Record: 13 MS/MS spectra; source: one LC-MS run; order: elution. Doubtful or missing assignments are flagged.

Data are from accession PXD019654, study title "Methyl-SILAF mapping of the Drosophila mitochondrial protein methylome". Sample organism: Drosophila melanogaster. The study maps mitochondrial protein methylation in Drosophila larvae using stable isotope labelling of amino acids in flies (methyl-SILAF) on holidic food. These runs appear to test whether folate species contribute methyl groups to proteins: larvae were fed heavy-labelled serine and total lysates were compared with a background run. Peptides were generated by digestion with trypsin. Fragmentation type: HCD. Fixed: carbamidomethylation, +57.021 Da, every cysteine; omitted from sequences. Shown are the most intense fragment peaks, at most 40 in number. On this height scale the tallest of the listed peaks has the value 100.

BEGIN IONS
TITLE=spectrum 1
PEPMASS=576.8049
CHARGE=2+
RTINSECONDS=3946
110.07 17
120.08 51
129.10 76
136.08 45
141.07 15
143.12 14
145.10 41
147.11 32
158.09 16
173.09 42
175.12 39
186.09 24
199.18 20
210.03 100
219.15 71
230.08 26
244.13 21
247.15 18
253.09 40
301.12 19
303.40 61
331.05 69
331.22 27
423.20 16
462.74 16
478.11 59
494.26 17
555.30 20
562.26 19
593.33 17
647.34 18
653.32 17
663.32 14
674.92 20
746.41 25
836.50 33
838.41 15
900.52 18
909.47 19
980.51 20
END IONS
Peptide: N[Deamidated]HGIILGDANK
Confidence in the match: 35%
Assigned peaks: 110.07 imm(H), 129.10 y1-H2O, 147.11 y1, 244.13 y2-NH3, 253.09 b2, 423.20 b4, 900.52 y9

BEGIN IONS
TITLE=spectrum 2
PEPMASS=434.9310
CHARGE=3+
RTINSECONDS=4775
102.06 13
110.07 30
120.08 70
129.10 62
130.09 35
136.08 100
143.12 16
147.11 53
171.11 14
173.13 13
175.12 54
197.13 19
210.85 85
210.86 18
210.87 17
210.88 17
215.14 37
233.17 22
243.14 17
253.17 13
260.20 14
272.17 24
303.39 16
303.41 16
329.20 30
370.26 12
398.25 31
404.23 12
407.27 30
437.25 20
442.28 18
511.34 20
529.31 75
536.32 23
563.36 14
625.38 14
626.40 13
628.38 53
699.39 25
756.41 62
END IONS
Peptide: LRQINNGVFIK at M+1
Confidence in the match: 98%
Assigned peaks: 120.08 imm(F), 129.10 y1-H2O, 130.09 y1-NH3, 147.11 y1, 253.17 b2-NH3, 260.20 y2, 370.26 a3, 398.25 b3, 407.27 y3, 511.34 b4, 563.36 y5, 625.38 b5

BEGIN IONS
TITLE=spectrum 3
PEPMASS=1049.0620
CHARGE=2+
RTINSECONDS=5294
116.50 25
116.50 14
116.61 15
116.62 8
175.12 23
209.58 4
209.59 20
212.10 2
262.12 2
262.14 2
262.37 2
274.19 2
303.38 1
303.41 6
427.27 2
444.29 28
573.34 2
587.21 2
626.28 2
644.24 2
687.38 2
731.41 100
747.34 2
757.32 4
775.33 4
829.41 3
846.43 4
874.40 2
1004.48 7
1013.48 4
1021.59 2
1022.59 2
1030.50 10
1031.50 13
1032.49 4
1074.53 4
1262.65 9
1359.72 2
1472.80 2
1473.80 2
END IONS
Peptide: NPANGAVIGKVPNMTVADAQK at M+2
Confidence in the match: 25%
Other candidates: RDQRATLNEPTETTPLVR, 15%
Assigned peaks (best match): 212.10 b2, 1021.59 b11, 1022.59 b11 isotope, 1074.53 y10

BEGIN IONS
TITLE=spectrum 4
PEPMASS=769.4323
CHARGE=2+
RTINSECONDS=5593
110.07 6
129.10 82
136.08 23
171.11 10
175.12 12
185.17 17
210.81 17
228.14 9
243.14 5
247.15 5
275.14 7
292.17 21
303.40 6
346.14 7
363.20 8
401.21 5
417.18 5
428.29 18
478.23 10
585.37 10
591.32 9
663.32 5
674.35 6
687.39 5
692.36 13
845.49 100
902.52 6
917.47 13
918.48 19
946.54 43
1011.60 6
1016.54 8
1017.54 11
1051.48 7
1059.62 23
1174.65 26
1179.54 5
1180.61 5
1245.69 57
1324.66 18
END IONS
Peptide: YKADLTPYPTIVR at M+1
Confidence in the match: 99%
Assigned peaks: 136.08 imm(Y), 175.12 y1, 275.14 b2-NH3, 292.17 b2, 363.20 b3, 401.21 ADLT internal, 478.23 b4, 585.37 y5, 591.32 b5, 674.35 b6-H2O, 687.39 y12^2, 692.36 b6, 845.49 y7, 946.54 y8, 1059.62 y9, 1174.65 y10, 1245.69 y11

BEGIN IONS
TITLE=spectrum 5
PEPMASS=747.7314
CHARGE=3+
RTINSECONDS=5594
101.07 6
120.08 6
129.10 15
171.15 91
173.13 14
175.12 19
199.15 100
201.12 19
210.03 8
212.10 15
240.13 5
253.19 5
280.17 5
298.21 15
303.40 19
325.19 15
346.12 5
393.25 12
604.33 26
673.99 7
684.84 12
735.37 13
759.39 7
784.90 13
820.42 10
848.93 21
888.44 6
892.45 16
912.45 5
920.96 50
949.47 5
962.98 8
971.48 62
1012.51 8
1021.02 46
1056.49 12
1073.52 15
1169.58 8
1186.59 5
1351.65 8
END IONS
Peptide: VVVTGSGAVTPLGNNGPDSWRR at M+2
Confidence in the match: 99%
Assigned peaks: 171.15 a2, 173.13 VT-CO internal, 175.12 y1, 199.15 b2, 201.12 VT internal, 298.21 b3, 604.33 y4, 684.84 y12^2, 735.37 y13^2, 784.90 y14^2, 820.42 y15^2, 848.93 y16^2, 892.45 y17^2, 912.45 y18-NH3^2, 920.96 y18^2, 962.98 y19-NH3^2, 971.48 y19^2, 1012.51 y20-NH3^2, 1021.02 y20^2, 1351.65 y12-NH3

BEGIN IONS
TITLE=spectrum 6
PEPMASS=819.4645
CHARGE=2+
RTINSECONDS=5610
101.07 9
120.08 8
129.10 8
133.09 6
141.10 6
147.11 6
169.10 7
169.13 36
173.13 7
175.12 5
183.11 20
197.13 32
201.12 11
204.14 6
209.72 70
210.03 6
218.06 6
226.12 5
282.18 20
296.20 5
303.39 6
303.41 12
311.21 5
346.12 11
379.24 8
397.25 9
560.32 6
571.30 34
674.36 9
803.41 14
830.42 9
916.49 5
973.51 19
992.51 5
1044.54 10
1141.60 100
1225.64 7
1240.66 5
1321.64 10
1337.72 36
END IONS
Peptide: VTVPVPAGIENGQTVR at M+1
Confidence in the match: 99%
Assigned peaks: 101.07 imm(Q), 141.10 PA-CO internal, 169.10 PA internal, 169.13 VP-CO internal, 173.13 a2, 175.12 y1, 183.11 b2-H2O, 197.13 VP internal, 201.12 b2, 226.12 PAG internal, 282.18 b3-H2O, 296.20 VPV internal, 379.24 b4-H2O, 397.25 b4, 560.32 y5, 571.30 y11^2, 674.36 y6, 803.41 y7, 916.49 y8, 973.51 y9, 1044.54 y10, 1141.60 y11, 1337.72 y13

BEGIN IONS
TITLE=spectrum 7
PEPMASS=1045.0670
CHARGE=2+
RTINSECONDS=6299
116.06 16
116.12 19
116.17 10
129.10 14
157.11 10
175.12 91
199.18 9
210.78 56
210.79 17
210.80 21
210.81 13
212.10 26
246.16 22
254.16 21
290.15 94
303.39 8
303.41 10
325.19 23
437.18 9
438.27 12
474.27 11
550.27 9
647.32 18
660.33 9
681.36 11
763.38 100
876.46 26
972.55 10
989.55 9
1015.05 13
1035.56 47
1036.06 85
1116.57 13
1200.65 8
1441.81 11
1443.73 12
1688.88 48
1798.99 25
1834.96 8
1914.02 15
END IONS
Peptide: RPYTEGLGLEAVGIVKDDR at M+1
Confidence in the match: 80%
Assigned peaks: 157.11 y1-H2O, 175.12 y1, 254.16 b2, 290.15 y2, 647.32 b5, 972.55 y9, 1035.56 parent-H2O^2, 1036.06 parent-NH3^2, 1116.57 b10, 1441.81 y14, 1798.99 b17, 1834.96 y17, 1914.02 b18

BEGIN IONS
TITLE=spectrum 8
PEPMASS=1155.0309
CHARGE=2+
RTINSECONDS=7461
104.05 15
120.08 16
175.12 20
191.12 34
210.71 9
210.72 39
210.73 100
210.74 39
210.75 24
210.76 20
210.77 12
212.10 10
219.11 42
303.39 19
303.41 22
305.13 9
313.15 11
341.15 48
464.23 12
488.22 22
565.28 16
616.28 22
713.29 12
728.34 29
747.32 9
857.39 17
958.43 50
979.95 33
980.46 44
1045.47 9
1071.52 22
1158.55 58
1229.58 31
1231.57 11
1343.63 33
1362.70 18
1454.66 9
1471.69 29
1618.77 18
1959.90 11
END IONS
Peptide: AFMPGGEFQNASITEYTSAMR at M+1
Confidence in the match: 99%
Assigned peaks: 104.05 imm(M), 120.08 imm(F), 175.12 y1, 191.12 a2, 212.10 PGG internal, 219.11 b2, 341.15 PGGE internal, 464.23 y4, 488.22 PGGEF internal, 565.28 y5, 616.28 PGGEFQ internal, 728.34 y6, 857.39 y7, 958.43 y8, 979.95 y18^2, 980.46 y18^2 isotope, 1045.47 y19^2, 1071.52 y9, 1158.55 y10, 1229.58 y11, 1343.63 y12, 1454.66 y13-NH3, 1471.69 y13, 1618.77 y14

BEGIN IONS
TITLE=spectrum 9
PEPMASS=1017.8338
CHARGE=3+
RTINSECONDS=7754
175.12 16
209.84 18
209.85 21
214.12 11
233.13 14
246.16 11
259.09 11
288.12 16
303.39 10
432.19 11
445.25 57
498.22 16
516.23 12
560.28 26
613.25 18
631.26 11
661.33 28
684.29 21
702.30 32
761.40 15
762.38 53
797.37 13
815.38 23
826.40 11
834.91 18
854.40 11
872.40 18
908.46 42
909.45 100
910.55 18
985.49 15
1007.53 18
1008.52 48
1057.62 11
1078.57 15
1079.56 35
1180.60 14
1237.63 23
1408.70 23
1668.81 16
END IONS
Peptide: ADTLDDAIGIVNANPYGNGTAVFTTN[Deamidated]GAAAR
Confidence in the match: 99%
Assigned peaks: 175.12 y1, 214.12 VN internal, 246.16 y2, 288.12 b3, 432.19 NPYG internal, 445.25 y5, 498.22 b5-H2O, 516.23 b5, 560.28 y6, 613.25 b6-H2O, 631.26 b6, 661.33 y7, 684.29 b7-H2O, 702.30 b7, 762.38 y8, 797.37 b8-H2O, 815.38 b8, 826.40 y17-NH3^2, 834.91 y17^2, 854.40 b9-H2O, 872.40 b9, 909.45 y9, 985.49 b10, 1008.52 y10, 1079.56 y11, 1180.60 y12, 1237.63 y13, 1408.70 y15, 1668.81 y17

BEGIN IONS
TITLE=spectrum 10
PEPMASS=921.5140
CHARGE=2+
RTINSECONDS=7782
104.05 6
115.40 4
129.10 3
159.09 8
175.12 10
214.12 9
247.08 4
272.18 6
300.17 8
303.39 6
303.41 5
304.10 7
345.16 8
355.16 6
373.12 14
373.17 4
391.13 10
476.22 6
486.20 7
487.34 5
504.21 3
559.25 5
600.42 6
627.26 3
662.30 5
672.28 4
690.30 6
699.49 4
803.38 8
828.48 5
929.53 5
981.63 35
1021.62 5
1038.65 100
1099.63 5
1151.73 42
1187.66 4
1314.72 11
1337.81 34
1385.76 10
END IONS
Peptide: MDGSIWLGPNAVLALKR at M+1
Confidence in the match: 99%
Assigned peaks: 104.05 imm(M), 159.09 imm(W), 175.12 y1, 247.08 b2, 272.18 IW-CO internal, 300.17 IW internal, 304.10 b3, 373.12 b4-H2O, 373.17 DGSI internal, 391.13 b4, 476.22 a5, 486.20 b5-H2O, 487.34 y4, 504.21 b5, 600.42 y5, 662.30 a6, 672.28 b6-H2O, 690.30 b6, 699.49 y6, 803.38 b7, 981.63 y9, 1021.62 y10-NH3, 1038.65 y10, 1151.73 y11, 1337.81 y12

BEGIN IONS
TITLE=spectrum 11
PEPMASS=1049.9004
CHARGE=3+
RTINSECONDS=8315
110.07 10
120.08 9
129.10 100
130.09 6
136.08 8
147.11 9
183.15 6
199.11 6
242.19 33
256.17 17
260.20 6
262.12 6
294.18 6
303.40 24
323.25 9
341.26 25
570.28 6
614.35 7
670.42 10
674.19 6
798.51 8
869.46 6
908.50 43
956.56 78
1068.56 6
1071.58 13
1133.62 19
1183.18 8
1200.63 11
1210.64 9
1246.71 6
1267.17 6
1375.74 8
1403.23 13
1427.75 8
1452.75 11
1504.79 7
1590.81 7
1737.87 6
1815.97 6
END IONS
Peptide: LKVTGDLGQVLFHFYNLEDPASIRDAVK at M+2
Confidence in the match: 90%
Assigned peaks: 110.07 imm(H), 120.08 imm(F), 129.10 y1-H2O, 130.09 y1-NH3, 136.08 imm(Y), 147.11 y1, 242.19 b2, 323.25 b3-H2O, 341.26 b3, 614.35 b6, 869.46 y15^2, 956.56 y9, 1071.58 y10, 1200.63 y11, 1403.23 y25^2, 1427.75 y13, 1452.75 y26^2, 1590.81 y14, 1737.87 y15

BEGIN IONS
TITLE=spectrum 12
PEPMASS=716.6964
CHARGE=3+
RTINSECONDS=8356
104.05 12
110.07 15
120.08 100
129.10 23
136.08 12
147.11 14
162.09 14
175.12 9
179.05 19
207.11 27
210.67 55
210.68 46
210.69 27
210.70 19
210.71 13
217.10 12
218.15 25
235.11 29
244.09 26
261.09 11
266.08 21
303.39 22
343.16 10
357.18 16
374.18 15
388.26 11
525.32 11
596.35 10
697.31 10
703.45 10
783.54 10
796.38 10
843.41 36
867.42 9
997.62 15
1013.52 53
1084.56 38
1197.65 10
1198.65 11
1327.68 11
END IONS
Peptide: FSVDQLMELAGLSCAHAVAK at M+1
Confidence in the match: 99%
Assigned peaks: 104.05 imm(M), 110.07 imm(H), 120.08 imm(F), 129.10 y1-H2O, 147.11 y1, 207.11 a2, 217.10 b2-H2O, 218.15 y2, 235.11 b2, 244.09 DQ internal, 261.09 ME internal, 343.16 VDQ internal, 357.18 DQL internal, 374.18 LME internal, 388.26 y4, 525.32 y5, 596.35 y6, 843.41 y8, 1013.52 y10, 1084.56 y11, 1197.65 y12, 1198.65 y12 isotope

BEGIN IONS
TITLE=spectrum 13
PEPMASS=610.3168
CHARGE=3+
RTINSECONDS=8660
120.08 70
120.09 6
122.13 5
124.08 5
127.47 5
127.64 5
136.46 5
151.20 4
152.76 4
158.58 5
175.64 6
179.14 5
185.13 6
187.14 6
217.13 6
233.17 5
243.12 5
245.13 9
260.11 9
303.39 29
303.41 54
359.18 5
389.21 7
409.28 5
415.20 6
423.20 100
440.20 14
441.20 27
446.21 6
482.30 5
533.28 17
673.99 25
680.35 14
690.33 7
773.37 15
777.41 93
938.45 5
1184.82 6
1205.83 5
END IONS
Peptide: MQVSPFTFLPFGFGPR at M+1
Confidence in the match: 99%
Assigned peaks: 120.08 imm(F), 217.13 PF-CO internal, 245.13 PF internal, 260.11 b2, 359.18 b3, 389.21 y7^2, 446.21 b4, 533.28 y5, 680.35 y6, 690.33 b6, 773.37 b7-H2O, 777.41 y7, 938.45 b8